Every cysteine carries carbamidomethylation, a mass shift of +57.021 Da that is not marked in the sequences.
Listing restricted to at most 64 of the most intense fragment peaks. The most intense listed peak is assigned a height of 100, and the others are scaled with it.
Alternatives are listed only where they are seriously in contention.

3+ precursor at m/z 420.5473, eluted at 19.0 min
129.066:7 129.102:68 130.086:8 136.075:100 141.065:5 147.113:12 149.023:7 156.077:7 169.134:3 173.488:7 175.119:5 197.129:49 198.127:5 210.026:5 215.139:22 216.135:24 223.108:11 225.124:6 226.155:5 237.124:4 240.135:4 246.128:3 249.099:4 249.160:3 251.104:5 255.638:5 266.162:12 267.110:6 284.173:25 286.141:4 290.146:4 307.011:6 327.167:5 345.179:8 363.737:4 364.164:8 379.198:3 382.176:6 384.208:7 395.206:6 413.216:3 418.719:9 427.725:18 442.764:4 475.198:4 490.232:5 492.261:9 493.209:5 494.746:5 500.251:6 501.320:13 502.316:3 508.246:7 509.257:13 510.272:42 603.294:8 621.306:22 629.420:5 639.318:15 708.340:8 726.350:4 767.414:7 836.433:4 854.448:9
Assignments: 147.113 y(1), 284.173 y(2), 413.216 y(3), 510.272 y(4), 255.638 y(4)++, 639.318 y(5), 767.414 y(6), 384.208 y(6)++, 854.448 y(7), 427.725 y(7)++, 509.257 y(8)++, 129.102 y(1)-H2O, 130.086 y(1)-NH3, 266.162 y(2)-H2O, 395.206 y(3)-H2O, 492.261 y(4)-H2O, 621.306 y(5)-H2O, 836.433 y(7)-H2O, 418.719 y(7)-H2O++, 500.251 y(8)-H2O++, 225.124 b(2)-H2O, 215.139 a(2), 216.135 int SK, 223.108 int YS-CO, 249.099 int EH-H2O, 251.104 int YS, 267.110 int EH, 327.167 int SKE-H2O, 345.179 int SKE, 364.164 int PEH, 379.198 int YSK, 493.209 int EPEH, 508.246 int YSKE, 136.075 imm(Y)
Assignment: ELYSKEPEHK
ID confidence: 0.99
Alternative assignments: nothing close
PTMs: none
Theoretical neutral mass: 1258.6194 Da
Precursor error: +0.6 ppm
Protein: C-type lectin domain family 12 member A (Clec12a, Q504P2)
Order not fixed by the main ion series: E1-L2

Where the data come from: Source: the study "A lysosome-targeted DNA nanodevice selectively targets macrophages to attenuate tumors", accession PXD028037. The sample analysed here came from Mus musculus. Protease used: trypsin. Fragmentation was carried out by HCD, with Orbitrap Fusion Lumos as the instrument.